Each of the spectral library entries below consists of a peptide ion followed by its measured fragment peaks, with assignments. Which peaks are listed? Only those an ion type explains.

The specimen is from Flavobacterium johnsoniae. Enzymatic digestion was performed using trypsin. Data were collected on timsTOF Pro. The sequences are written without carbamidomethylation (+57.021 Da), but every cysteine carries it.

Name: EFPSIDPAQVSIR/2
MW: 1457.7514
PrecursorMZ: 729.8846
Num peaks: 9
413.201 29 int. PSID
499.789 7 y9++
585.339 4 y5-NH3
602.361 8 y5
770.453 42 y7
885.482 64 y8
998.565 7 y9
1085.599 30 y10
1182.648 100 y11
Certainty: almost certain

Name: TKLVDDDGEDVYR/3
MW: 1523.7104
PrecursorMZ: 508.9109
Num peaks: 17
230.149 6 b2
263.136 5 int. VY
302.096 5 int. DGE
321.155 6 y2-NH3
325.218 5 b3-H2O
338.184 34 y2
417.123 9 int. DDGE
437.250 16 y3
442.299 19 b4
535.252 9 y4-NH3
552.280 100 y4
557.333 8 b5
663.312 11 y5-H2O
681.312 17 y5
738.337 34 y6
769.364 4 b7-H2O
1070.457 10 b10-H2O
Certainty: almost certain